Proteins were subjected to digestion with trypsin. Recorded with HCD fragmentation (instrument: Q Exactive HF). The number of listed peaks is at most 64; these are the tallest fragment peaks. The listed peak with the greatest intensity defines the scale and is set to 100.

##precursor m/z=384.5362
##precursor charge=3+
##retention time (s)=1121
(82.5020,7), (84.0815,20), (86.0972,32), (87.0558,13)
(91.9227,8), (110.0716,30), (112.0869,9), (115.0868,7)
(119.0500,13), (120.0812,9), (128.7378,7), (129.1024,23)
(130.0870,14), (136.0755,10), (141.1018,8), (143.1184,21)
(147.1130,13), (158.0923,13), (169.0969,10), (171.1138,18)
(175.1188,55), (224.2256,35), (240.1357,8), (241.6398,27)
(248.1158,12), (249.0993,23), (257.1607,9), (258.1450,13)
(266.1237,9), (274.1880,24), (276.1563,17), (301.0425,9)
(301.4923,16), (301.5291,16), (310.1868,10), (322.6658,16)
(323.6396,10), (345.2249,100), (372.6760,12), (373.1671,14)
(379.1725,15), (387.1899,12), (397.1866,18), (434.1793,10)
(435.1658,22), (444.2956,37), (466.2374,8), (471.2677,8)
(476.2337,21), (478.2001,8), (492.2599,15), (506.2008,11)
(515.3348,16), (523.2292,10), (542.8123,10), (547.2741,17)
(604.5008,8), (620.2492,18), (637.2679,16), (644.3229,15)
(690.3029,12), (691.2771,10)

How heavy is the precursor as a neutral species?
It comes to 1150.587 Da, via (m/z − 1.00728) × 3.

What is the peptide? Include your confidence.
1. QHADANAVAVR (near certain)

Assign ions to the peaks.
87.0558 (immonium N), 110.0716 (immonium H), 112.0869 (immonium R-17), 143.1184 (int(AV-28)), 158.0923 (y1-17), 171.1138 (int(AV)), 175.1188 (y1), 248.1158 (b2-18), 249.0993 (b2-17), 257.1607 (y2-17), 266.1237 (b2), 274.1880 (y2), 345.2249 (y3), 434.1793 (b4-18), 435.1658 (b4-17), 444.2956 (y4), 506.2008 (b5-17), 515.3348 (y5), 523.2292 (b5), 620.2492 (b6-17), 637.2679 (b6), 690.3029 (b7-18), 691.2771 (b7-17)

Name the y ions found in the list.
y1, y2, y3, y4 and y5.

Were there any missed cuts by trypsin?
No site was missed.

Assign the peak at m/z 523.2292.
m/z 523.2292 corresponds to b5, i.e. the first 5 residues (QHADA), charge 1+.

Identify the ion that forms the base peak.
m/z 345.2249 is labelled y3, which refers to the last 3 residues (AVR), charge 1+.